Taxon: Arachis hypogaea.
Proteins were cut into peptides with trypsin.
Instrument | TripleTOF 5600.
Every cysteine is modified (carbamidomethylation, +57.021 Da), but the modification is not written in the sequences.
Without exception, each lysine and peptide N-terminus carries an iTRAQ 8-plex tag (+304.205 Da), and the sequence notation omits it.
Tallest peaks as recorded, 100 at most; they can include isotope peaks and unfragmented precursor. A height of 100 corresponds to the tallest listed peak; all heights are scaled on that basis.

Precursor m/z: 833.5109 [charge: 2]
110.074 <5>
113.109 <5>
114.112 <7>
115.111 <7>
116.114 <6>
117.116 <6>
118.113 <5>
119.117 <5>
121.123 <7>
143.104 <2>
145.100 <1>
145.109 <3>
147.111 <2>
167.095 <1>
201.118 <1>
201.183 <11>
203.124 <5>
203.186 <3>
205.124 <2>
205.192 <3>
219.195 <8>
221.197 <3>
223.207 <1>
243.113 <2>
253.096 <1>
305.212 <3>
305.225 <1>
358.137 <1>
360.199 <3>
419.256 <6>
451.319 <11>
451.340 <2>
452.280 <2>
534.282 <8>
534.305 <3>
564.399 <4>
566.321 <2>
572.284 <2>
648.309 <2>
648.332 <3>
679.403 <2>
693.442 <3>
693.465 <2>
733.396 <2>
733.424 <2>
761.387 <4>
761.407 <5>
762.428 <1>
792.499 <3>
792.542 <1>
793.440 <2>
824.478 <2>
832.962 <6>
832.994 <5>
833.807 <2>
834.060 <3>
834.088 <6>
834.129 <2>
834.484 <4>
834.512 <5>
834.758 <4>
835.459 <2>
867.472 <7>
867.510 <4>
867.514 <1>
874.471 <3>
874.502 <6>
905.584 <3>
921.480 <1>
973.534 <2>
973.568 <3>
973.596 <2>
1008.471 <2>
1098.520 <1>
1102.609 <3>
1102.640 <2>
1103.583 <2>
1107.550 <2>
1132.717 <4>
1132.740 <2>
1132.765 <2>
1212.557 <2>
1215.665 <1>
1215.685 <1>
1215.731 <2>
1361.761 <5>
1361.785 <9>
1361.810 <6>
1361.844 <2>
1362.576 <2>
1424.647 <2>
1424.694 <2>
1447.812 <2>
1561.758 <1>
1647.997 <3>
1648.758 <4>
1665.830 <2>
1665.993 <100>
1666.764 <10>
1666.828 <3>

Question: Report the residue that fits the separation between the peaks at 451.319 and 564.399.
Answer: For a gap of 113.080, the match is leucine or isoleucine (L/I), with residue mass 113.084.

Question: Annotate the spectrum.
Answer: {"1665.993": "p", "451.319": "y1", "534.282": "b2", "114.112": "reporter ion", "115.111": "reporter ion", "116.114": "reporter ion", "874.502": "b6", "117.116": "reporter ion", "419.256": "b1", "119.117": "reporter ion", "118.113": "reporter ion", "113.109": "reporter ion", "761.407": "b5", "1132.717": "y8", "564.399": "y2", "905.584": "y5", "648.332": "b4", "973.568": "b7", "1102.609": "b8", "693.442": "y3", "305.212": "cleaved tag", "792.499": "y4", "1215.685": "b9"}

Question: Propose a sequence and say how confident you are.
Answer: NDGGIIVEIK
Confidence: 0.99

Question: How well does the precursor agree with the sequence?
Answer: By calculation the m/z is 833.5034, which means an error of +9.0 ppm.

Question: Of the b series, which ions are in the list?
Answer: b1, b2, b4, b5, b6, b7, b8 and b9.

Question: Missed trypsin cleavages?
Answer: Count: 0.